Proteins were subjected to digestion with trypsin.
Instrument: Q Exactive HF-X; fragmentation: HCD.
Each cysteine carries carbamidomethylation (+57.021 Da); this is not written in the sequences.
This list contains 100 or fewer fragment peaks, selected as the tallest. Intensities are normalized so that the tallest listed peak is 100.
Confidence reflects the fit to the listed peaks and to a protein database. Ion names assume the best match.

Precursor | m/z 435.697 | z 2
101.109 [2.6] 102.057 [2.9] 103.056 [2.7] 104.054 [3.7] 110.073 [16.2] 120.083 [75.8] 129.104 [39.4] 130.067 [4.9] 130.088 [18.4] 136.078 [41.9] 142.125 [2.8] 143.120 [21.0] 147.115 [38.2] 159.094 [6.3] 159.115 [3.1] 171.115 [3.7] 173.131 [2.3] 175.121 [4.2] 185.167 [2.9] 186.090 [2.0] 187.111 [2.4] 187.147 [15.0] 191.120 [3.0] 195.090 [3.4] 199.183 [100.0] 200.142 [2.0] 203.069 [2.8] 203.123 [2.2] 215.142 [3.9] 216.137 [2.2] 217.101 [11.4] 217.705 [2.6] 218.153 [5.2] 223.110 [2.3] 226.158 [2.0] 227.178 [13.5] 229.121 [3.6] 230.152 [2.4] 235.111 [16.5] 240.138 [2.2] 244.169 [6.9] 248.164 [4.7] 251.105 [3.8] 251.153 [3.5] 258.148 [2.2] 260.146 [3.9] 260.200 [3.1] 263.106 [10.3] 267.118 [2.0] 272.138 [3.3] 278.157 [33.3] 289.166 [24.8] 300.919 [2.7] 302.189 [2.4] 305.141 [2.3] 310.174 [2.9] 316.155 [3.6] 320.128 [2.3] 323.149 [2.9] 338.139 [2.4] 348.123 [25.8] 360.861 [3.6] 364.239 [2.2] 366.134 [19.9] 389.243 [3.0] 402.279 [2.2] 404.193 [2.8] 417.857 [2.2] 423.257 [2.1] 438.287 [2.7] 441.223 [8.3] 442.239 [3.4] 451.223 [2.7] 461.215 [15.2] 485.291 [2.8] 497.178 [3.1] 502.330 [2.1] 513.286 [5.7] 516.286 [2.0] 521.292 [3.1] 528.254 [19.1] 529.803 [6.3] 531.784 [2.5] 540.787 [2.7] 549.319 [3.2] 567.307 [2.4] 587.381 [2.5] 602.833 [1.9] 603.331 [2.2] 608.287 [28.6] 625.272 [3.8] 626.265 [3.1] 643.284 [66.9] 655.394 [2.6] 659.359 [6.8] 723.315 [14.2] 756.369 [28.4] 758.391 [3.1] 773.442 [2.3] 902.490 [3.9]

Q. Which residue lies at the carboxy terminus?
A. R = arginine.

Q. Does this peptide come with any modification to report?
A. No.

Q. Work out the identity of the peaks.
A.
  175.121 y1
  289.166 y2
  404.193 y3
  461.215 y4
  608.287 y5
  723.315 y6
  263.106 b2
  272.138 y2-NH3
  235.111 a2
  320.128 internal DFG
  120.083 immonium F

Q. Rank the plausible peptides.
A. FDFGDNR
P(correct): 0.99